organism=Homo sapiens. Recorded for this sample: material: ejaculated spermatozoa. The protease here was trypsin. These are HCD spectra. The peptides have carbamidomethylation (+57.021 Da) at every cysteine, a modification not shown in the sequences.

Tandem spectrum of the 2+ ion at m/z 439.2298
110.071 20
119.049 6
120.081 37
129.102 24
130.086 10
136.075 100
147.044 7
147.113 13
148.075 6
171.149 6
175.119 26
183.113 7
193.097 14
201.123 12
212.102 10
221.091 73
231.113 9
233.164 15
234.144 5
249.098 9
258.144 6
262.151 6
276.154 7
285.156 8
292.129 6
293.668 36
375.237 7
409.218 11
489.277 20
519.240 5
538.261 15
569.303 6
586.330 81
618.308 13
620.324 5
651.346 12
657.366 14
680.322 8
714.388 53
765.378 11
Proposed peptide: YGAPNLSR [99%]
Mods: none | Elemental formula: C38H60N12O12 | Backbone bonds with an ion: 7 of 7 | Source protein: DPY30 domain-containing protein 1 (DYDC1, Q8WWB3) | Measured neutral mass: 876.445 Da
Matched peaks: 136.075 is immonium Y; 175.119 is y1; 183.113 is int. LS-H2O; 193.097 is a2; 201.123 is int. LS; 212.102 is int. PN; 221.091 is b2; 262.151 is y2; 285.156 is y5-NH3^2; 292.129 is b3; 293.668 is y5^2; 375.237 is y3; 489.277 is y4; 569.303 is y5-NH3; 586.330 is y5; 657.366 is y6; 714.388 is y7